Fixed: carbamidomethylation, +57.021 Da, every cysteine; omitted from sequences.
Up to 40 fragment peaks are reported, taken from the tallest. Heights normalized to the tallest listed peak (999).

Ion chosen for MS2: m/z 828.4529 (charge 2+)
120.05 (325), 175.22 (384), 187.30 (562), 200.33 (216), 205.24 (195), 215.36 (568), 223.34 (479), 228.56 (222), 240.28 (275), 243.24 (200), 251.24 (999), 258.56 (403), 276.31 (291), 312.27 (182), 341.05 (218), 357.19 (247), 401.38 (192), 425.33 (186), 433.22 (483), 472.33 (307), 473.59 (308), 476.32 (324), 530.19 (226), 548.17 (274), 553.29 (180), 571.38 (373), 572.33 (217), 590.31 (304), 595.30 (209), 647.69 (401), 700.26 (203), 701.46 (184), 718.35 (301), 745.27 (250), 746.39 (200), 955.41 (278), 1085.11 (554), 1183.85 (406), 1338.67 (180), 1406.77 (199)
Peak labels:
215.36: b2
187.30: a2
1183.85: y10
175.22: y1
571.38: b5
472.33: b4
955.41: y8
745.27: y6
530.19: y4
700.26: b6
401.38: y3
553.29: b5-H2O
Likeliest peptide: TLEQVEPLNTEILR via the M+1 peak, probability 90%
PTMs: none; Formula: C72H123N19O25; Theoretical neutral mass: 1653.8938 Da; Explained intensity: 31%; Cleavages seen: 8 of 13; Taxon: Mus musculus; Precursor neutral mass: 1654.891 Da (M+1 peak); Stretches of unproven order: T1-L2, E3-Q4, P7-L8, N9-T10

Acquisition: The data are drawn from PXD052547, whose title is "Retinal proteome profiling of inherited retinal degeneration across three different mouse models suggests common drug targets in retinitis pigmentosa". The specimen is from Mus musculus. Sample conditions: material: retina; genotype: RhoP23H/WT heterozygous; health: retinitis pigmentosa model (autosomal dominant). The protein sample was treated with trypsin for digestion. For these measurements the instrument was Orbitrap Fusion Lumos and fragmentation was done by HCD. Fragment m/z values are accurate only to about 0.5.